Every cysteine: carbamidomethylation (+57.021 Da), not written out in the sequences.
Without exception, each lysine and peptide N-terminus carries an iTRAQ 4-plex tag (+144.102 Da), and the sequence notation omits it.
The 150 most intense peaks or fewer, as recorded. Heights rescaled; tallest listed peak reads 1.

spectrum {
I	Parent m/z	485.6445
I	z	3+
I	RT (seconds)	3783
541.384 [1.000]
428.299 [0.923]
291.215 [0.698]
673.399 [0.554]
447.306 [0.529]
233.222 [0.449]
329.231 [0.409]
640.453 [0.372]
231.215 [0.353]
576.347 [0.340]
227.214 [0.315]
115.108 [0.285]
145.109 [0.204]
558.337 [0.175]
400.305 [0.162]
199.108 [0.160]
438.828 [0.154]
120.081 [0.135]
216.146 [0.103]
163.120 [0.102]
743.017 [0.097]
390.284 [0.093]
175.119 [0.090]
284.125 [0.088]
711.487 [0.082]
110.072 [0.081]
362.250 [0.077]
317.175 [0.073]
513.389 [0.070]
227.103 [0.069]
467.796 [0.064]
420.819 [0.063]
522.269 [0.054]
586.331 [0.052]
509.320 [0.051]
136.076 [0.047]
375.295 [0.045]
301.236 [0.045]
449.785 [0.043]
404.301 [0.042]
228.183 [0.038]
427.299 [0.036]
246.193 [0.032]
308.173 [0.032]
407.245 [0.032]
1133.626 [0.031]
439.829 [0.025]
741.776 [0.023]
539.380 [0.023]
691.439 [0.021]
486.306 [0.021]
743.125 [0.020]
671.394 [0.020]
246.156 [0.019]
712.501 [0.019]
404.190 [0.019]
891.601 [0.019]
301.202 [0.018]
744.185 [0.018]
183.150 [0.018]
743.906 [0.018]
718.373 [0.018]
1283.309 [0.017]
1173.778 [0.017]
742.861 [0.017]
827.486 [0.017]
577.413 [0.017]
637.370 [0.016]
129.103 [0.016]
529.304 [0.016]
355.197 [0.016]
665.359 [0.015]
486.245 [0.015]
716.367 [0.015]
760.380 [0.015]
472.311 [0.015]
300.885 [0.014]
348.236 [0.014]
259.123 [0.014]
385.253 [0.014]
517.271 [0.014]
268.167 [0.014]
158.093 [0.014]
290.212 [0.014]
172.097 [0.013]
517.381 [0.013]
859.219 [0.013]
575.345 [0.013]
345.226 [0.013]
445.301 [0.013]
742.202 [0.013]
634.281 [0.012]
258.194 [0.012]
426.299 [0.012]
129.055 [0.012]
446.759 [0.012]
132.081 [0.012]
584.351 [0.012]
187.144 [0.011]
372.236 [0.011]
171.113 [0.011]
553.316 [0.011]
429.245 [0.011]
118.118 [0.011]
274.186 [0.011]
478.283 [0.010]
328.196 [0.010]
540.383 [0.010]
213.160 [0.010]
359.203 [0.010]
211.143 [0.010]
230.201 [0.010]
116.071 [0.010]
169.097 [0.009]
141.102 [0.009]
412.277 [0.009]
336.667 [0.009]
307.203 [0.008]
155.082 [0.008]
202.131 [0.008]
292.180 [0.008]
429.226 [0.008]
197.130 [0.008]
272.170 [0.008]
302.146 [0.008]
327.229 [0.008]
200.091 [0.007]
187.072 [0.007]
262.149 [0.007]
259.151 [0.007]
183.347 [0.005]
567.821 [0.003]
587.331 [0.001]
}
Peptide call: ALVLVAAPEGVK, very strong, 99%
Mass error: +0.3 ppm | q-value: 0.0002 | Protein: Uracil phosphoribosyltransferase (upp, Q5F9P0) | Location: 156-167 | Residues the ladder does not order: none
Labelled peaks:
- y1, 291.215
- y2, 390.284
- y3, 447.306
- y4, 576.347
- y5, 673.399
- b1, 216.146
- b2, 329.231
- b3, 428.299
- b4, 541.384
- b5, 640.453
- b6, 711.487
- y1-NH3, 274.186
- y4-H2O, 558.337
- y5-H2O(2+), 328.196
- a2, 301.236
- a3, 400.305
- a4, 513.389
- internal AP-CO, 141.102
- internal AP, 169.097
- internal VA, 171.113
- internal EG, 187.072
- internal PE-CO, 199.108
- internal LV, 213.160
- internal PE, 227.103
- internal PEG, 284.125
- cleaved tag, 145.109
- tag reporter, 115.108

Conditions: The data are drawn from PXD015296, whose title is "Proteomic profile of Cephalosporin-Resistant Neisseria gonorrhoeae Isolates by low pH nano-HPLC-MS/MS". The sample is from Neisseria gonorrhoeae. Recorded for this sample: material: cells; medium: GC agar; time: 20 h growth; extract: whole-cell lysate, tryptic peptides; itraq channels: reference strain ATCC 49226 (114) and three cephalosporin-resistant clinical isolates (115, 116, 117). The proteins had been digested by trypsin. Analysis was carried out on Q Exactive.